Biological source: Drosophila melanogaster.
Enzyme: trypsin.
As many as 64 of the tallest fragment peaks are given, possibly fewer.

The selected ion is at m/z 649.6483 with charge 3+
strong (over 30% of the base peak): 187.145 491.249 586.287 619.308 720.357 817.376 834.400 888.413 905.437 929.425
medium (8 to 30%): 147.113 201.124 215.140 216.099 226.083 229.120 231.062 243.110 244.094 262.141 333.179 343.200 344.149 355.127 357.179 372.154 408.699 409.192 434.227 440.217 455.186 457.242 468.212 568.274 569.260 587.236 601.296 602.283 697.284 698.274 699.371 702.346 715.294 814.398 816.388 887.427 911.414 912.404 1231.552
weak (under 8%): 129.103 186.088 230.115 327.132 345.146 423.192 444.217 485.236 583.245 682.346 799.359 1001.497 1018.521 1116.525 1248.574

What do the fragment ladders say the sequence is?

The precursor sits at m/z 649.6483 with charge 3+, so the neutral mass is 1945.923 Da.

y series read C-terminus first; origin at water plus a proton (19.018):
y1 147.113: +128.095 = K
y2 262.141: +115.028 = D
y3 333.179: +71.038 = A
y4 434.227: +101.048 = T
y5 491.249: +57.022 = G
y6 619.308: +128.059 = Q
y7 720.357: +101.049 = T
y8 834.400: +114.043 = N
y9 905.437: +71.037 = A
y10 1018.521: +113.084 = L/I
y12 1248.574: +230.053 = tentatively D + D
Interval from the last y ion to the full peptide (MH+): 698.36 = an unresolved gap

In the b series, reading runs from the N-terminus and begins at a proton (1.007):
b2 215.140: +214.133 = a gap that may be L/I + T (this step gives no order)
b3 343.200: +128.060 = Q
b4 457.242: +114.042 = N
b5 586.287: +129.045 = E
b6 699.371: +113.084 = L/I
b7 814.398: +115.027 = D
b8 929.425: +115.027 = D

Sequence with mass gaps: <214.133>QNELDDLANTQGTADK. Leu and Ile weigh the same, so both are written L.

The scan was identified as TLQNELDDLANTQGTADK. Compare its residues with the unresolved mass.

214.133 = TL (calculated 214.132)
Calculated mass 1945.923 Da; observed 1945.923 Da.

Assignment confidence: confident
Ion assignments: 129.103 is y1-H2O, 147.113 is y1, 186.088 is internal AN, 187.145 is a2, 201.124 is internal LD-CO, 215.140 is b2, 216.099 is internal NT, 226.083 is internal NE-H2O, 229.120 is internal LD, 230.115 is internal TQ, 231.062 is internal DD, 243.110 is internal QN, 244.094 is internal NE, 262.141 is y2, 333.179 is y3, 343.200 is b3, 344.149 is internal LDD, 357.179 is internal NEL, 372.154 is internal QNE, 408.699 is y8-H2O++, 409.192 is y8-NH3++, 434.227 is y4, 440.217 is b4-NH3, 444.217 is y9-H2O++, 457.242 is b4, 485.236 is internal LQNE, 491.249 is y5, 568.274 is b5-H2O, 569.260 is b5-NH3, 586.287 is b5, 601.296 is y6-H2O, 602.283 is y6-NH3, 619.308 is y6, 682.346 is b6-NH3, 699.371 is b6, 702.346 is y7-H2O, 720.357 is y7, 814.398 is b7, 816.388 is y8-H2O, 817.376 is y8-NH3, 834.400 is y8, 887.427 is y9-H2O, 888.413 is y9-NH3, 905.437 is y9, 911.414 is b8-H2O, 912.404 is b8-NH3, 929.425 is b8, 1001.497 is y10-NH3, 1018.521 is y10, 1116.525 is y11-NH3, 1231.552 is y12-NH3, 1248.574 is y12